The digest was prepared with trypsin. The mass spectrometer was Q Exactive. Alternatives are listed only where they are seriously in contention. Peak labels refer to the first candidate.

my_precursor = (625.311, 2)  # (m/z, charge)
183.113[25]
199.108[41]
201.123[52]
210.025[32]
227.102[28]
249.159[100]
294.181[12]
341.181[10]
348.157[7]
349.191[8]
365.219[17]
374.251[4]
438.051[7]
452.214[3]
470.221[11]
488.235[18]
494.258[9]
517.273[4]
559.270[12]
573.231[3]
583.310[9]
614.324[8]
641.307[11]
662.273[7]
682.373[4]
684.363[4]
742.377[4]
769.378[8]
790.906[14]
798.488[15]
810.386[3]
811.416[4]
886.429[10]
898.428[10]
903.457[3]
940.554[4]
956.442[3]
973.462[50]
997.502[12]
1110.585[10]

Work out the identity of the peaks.
294.181 = y2 +FK; 365.219 = y3 +A; 494.258 = y4 +E; 742.377 = y6 +TF; 886.429 = y8 +SG; 973.462 = y9 +S; 956.442 = b9; 249.159 = a2; 348.157 = int FEA

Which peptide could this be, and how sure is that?
YISSGTFEAFK [0.99]

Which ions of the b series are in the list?
b9.

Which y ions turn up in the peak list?
y2, y3, y4, y6, y8 and y9.

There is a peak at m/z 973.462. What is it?
m/z 973.462 is due to y9, that is, the last 9 residues (SSGTFEAFK), charge 1+.